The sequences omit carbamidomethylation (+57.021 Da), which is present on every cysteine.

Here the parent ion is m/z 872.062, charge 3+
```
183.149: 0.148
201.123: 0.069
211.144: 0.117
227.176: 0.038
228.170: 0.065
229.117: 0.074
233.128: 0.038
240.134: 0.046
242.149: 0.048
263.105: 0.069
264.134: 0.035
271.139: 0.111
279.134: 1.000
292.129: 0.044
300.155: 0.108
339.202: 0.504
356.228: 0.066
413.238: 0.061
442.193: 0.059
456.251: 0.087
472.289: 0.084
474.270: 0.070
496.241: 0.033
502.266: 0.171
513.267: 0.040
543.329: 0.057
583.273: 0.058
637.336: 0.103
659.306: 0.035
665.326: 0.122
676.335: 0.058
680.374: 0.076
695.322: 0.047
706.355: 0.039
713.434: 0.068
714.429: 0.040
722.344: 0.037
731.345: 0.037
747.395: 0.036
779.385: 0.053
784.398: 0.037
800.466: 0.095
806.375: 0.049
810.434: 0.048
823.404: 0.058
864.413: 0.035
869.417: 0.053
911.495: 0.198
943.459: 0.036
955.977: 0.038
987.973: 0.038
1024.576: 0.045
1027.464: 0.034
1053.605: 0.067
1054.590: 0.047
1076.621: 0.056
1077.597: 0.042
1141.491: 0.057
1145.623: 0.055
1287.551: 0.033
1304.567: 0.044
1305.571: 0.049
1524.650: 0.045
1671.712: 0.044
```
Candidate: VGNIEYFGM[+15.9949]GGYYGFPLQYYPY
Probability: 0.99
Other candidates: none
Modifications: oxidation on M9 | Share of listed intensity explained: 48% | Backbone bonds with an ion: 11 of 21 | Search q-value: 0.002 | Protein's organism: Mus musculus | Cleavage: one end was not made by the enzyme
Assignments: y2+ (279.134), y3+ (442.193), y7+ (943.459), b3+ (271.139), b5+ (513.267), b6+ (676.335), b7+ (823.404), b9+ (1027.464), b11+ (1141.491), b12+ (1304.567), b14+ (1524.650), b15+ (1671.712), b5-NH3+ (496.241), b6-NH3+ (659.306), b7-NH3+ (806.375), b12-NH3+ (1287.551), internal PLQ (339.202), internal PLQY (502.266), internal PLQYY (665.326), b12+ isotope (1305.571)

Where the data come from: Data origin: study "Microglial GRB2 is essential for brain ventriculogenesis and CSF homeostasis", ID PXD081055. The biological source of the sample is Mus musculus. The study asks how loss of the adaptor protein GRB2 in microglia affects brain development and cerebrospinal fluid homeostasis. Whole brains from control (Grb2 fl/fl) mice and hydrocephalic mice with microglia-specific Grb2 deletion (Cx3cr1-Cre Grb2 fl/fl) were compared by label-free proteomics. Recorded for this sample: material: whole brain; genotype: wild type (Grb2 fl/fl control). The digesting enzyme was trypsin. Instrument and fragmentation method: Q Exactive Plus, HCD.